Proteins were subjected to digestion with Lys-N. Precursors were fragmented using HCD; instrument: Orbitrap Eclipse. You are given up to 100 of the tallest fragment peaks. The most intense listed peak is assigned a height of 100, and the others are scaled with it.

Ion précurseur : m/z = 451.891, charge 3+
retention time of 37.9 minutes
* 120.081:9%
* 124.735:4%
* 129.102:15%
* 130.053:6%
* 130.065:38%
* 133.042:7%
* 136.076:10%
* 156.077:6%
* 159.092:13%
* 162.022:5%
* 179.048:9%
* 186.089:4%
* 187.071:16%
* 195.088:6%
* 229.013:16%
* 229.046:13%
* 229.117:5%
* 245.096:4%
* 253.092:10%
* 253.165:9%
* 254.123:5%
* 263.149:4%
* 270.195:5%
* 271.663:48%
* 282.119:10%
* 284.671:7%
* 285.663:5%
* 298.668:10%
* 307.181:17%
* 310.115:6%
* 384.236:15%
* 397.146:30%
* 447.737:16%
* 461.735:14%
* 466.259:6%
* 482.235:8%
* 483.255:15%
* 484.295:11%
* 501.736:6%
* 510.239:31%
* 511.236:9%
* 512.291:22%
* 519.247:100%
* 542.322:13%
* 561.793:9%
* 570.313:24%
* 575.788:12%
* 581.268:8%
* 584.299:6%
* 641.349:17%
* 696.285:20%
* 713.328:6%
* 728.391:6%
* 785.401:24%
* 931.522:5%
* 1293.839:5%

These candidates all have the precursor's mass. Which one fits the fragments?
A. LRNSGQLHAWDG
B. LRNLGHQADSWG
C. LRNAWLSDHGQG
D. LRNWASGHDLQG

Option D.

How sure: secure, 99%
Fragment annotation: 159.092 -> immonium W, 186.089 -> y2-H2O, 187.071 -> y2-NH3, 195.088 -> internal-GH, 229.117 -> internal-DL, 253.092 -> internal-HD, 253.165 -> b2-NH3, 270.195 -> b2, 282.119 -> internal-SGH, 285.663 -> b4^2, 310.115 -> internal-GHD, 384.236 -> b3, 397.146 -> internal-SGHD, 461.735 -> b8^2, 510.239 -> b9-H2O^2, 519.247 -> b9^2, 542.322 -> a4, 570.313 -> b4, 575.788 -> b10^2, 641.349 -> b5, 696.285 -> y7-NH3, 713.328 -> y7, 728.391 -> b6, 785.401 -> b7